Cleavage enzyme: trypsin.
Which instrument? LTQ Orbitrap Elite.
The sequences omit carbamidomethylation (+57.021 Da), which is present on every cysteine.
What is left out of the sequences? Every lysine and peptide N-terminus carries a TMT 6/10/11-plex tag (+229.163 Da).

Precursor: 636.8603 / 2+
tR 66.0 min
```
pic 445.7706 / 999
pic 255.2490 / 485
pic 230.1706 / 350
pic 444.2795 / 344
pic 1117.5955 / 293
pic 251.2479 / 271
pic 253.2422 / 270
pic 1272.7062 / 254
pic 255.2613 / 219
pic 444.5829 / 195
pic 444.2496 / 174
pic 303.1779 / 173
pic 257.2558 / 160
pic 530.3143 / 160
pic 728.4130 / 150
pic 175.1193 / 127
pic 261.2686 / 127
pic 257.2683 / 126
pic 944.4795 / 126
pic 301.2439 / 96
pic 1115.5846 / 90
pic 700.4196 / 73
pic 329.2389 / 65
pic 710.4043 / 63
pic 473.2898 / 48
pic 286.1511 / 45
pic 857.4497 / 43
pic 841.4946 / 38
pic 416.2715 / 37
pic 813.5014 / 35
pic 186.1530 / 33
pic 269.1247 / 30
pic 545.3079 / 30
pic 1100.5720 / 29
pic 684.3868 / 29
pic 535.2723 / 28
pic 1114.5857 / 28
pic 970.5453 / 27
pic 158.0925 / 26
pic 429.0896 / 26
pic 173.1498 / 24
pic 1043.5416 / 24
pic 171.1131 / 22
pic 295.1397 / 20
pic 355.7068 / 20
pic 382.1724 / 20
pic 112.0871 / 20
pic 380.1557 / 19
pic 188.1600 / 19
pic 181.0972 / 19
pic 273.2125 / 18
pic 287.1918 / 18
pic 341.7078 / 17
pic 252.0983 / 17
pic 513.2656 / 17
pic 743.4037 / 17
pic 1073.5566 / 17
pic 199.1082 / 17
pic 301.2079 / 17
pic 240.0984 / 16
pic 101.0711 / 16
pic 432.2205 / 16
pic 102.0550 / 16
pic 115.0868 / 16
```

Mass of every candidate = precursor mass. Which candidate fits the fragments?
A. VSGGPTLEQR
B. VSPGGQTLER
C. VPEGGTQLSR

A, i.e. VSGGPTLEQR.

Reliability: 0.99
Peak labels:
- y1, 175.1193
- y2, 303.1779
- y3, 432.2205
- y4, 545.3079
- y6, 743.4037
- y8, 857.4497
- y9, 944.4795
- b1, 329.2389
- b2, 416.2715
- b3, 473.2898
- b4, 530.3143
- b6, 728.4130
- b7, 841.4946
- b8, 970.5453
- y1-NH3, 158.0925
- y2-NH3, 286.1511
- b6-H2O, 710.4043
- a1, 301.2439
- a6, 700.4196
- a7, 813.5014
- parent, 1272.7062
- Imm-Q, 101.0711
- Imm-E, 102.0550
- Imm-R-NH3, 112.0871
- whole tag, 230.1706